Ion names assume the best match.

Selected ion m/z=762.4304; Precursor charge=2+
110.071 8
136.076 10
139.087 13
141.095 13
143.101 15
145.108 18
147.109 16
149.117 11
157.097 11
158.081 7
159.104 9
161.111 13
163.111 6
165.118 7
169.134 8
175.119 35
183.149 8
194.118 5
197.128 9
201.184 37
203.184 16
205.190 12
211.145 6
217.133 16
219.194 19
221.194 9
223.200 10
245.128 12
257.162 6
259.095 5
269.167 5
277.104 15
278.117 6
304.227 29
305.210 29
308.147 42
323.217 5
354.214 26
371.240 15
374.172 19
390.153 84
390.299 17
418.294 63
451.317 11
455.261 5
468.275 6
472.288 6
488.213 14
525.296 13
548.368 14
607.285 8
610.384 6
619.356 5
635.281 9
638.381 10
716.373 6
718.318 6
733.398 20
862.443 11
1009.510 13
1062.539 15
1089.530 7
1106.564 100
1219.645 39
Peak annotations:
y1: 175.119
y3: 371.240
y4: 472.288
y5: 619.356
y6: 733.398
y7: 862.443
y8: 1009.510
y9: 1106.564
b1: 418.294
y2-17: 257.162
y3-17: 354.214
y4-17: 455.261
y6-17: 716.373
y9-17: 1089.530
a1: 390.299
internal-PFE: 374.172
internal-PFEN: 488.213
internal-PFENF: 635.281
whole tag: 305.210
Top candidate: (+304.21)-LPFENFTPVR 99%
Mods: an iTRAQ 8-plex tag on the N-terminus; Formula: C65[13C]7H110N17[15N]O18; Theoretical neutral mass: 1522.8451 Da; Mass error: +0.8 ppm; Intensity explained: 39%; Bonds covered: 8 of 9; From protein: NAD(P)-binding domain-containing protein (PHATR_46720, B5Y3K5)

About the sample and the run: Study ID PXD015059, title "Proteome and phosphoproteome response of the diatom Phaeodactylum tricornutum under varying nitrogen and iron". The biological source of the sample is Phaeodactylum tricornutum. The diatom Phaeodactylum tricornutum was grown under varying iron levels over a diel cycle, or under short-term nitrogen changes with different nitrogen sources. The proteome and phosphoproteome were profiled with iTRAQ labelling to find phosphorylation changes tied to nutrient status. Sample details: material: cells. Proteins were cut into peptides with trypsin. MS instrument: LTQ Orbitrap Velos.